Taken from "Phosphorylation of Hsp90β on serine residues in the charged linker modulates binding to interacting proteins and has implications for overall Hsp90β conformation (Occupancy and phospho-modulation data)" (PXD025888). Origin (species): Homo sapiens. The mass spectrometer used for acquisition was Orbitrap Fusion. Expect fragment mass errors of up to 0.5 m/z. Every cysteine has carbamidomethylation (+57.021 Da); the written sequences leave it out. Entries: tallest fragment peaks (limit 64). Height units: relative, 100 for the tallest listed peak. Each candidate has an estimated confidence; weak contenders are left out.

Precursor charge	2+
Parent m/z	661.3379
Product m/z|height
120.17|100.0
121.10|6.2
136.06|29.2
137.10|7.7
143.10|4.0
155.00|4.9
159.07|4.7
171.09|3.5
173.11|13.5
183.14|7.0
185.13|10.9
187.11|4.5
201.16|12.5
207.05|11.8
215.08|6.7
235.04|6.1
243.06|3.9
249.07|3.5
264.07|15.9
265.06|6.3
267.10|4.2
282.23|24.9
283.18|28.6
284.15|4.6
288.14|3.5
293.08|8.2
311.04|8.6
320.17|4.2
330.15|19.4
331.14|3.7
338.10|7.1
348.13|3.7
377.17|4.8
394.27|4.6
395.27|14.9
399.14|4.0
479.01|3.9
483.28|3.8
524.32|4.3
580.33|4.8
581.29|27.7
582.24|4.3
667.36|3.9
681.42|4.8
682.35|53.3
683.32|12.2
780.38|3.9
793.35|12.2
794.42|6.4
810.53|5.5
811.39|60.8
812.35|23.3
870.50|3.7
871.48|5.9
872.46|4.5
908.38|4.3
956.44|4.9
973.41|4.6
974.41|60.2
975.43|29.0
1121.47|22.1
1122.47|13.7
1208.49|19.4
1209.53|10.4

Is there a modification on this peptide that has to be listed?
The answer is yes: a heavy SILAC label on R11.

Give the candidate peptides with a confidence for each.
LSFYETGEIPR(+10.01)
Est. probability: 0.99

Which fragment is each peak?
120.17 -> imm(F), 136.06 -> imm(Y), 173.11 -> a2, 183.14 -> b2-H2O, 185.13 -> y1, 201.16 -> b2, 264.07 -> y2-H2O, 282.23 -> y2, 320.17 -> a3, 330.15 -> b3-H2O, 348.13 -> b3, 377.17 -> y3-H2O, 395.27 -> y3, 483.28 -> a4, 524.32 -> y4, 581.29 -> y5, 582.24 -> y5 isotope, 682.35 -> y6, 683.32 -> y6 isotope, 780.38 -> b7-H2O, 793.35 -> y7-H2O, 811.39 -> y7, 812.35 -> y7 isotope, 956.44 -> y8-H2O, 974.41 -> y8, 975.43 -> y8 isotope, 1121.47 -> y9, 1122.47 -> y9 isotope, 1208.49 -> y10, 1209.53 -> y10 isotope

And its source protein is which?
Nucleolar protein 56 (NOP56, O00567), residues 405 to 415.

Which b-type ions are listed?
b2 and b3.

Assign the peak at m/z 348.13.
Peak at m/z 348.13, assigned b3: the first 3 residues (LSF), charge 1+.